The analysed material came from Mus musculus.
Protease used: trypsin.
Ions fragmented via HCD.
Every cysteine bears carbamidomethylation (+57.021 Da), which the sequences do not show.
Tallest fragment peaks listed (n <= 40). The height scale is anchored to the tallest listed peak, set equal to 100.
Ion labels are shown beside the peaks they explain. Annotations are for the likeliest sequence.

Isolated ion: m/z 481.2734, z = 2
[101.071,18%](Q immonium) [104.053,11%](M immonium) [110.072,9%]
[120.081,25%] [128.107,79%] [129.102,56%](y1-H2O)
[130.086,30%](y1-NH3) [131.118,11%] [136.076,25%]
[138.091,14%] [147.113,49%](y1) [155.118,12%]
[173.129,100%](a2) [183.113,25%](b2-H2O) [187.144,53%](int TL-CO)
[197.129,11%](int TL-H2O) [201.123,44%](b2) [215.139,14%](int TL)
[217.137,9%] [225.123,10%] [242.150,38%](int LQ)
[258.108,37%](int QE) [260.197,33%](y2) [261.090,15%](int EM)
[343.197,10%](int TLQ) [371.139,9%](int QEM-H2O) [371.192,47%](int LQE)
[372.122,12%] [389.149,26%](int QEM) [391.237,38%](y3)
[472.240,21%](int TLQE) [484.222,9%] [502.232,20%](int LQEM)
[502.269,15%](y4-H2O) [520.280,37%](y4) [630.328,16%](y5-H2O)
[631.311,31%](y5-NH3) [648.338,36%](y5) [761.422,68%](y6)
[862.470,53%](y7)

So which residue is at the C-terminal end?
Lysine, K.

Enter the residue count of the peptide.
Residues: 8.

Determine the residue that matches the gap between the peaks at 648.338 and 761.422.
A difference of 113.084 is observed; it matches leucine or isoleucine (L/I), residue mass 113.084.

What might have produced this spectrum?
VTLQEMLK, probability 0.99